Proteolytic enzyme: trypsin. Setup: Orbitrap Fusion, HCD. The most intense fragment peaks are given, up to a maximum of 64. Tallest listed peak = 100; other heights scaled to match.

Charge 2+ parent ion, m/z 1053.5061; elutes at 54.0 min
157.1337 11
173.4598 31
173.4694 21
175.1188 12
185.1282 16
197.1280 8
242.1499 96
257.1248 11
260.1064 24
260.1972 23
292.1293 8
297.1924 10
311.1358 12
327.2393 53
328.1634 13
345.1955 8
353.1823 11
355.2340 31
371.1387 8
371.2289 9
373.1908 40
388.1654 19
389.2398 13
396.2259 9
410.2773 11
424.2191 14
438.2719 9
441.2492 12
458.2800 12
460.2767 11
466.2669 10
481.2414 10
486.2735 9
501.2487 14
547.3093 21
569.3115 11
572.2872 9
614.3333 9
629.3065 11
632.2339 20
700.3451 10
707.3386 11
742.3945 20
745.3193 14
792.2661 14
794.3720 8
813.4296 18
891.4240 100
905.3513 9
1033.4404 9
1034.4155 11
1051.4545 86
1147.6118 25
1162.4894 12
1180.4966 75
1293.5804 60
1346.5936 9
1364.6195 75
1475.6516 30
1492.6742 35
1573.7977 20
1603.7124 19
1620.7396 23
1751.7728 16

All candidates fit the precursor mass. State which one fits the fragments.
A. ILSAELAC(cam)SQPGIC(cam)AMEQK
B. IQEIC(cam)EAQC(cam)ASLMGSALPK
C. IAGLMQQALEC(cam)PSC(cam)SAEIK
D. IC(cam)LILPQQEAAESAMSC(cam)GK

C, which is IAGLMQQALEC(cam)PSC(cam)SAEIK. Compare the matched b and y ions: 0 for A, 1 for B, 21 for C and 0 for D.

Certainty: 99%
Annotation: y8 = 891.4240 | b3 = 242.1499 | y9 = 1051.4545 | y10 = 1180.4966 | y12 = 1364.6195 | y11 = 1293.5804 | a4 = 327.2393 | internal-LMQ = 373.1908 | y13 = 1492.6742 | b4 = 355.2340 | y13-NH3 = 1475.6516 | internal-MQ = 260.1064 | y14 = 1620.7396 | y2 = 260.1972 | y5 = 547.3093 | internal-PSC(cam)SAE = 632.2339 | b7 = 742.3945 | internal-MQQ = 388.1654 | y14-NH3 = 1603.7124 | b8 = 813.4296 | y15 = 1751.7728 | b2 = 185.1282 | internal-LMQQ = 501.2487 | internal-QQA = 328.1634 | y3 = 389.2398 | a5 = 458.2800 | y10-H2O = 1162.4894 | internal-QQAL = 441.2492 | y4 = 460.2767 | y6 = 707.3386 | internal-QQ = 257.1248 | a2 = 157.1337 | b6 = 614.3333 | y3-H2O = 371.2289 | b5 = 486.2735 | y9-H2O = 1033.4404 | y7 = 794.3720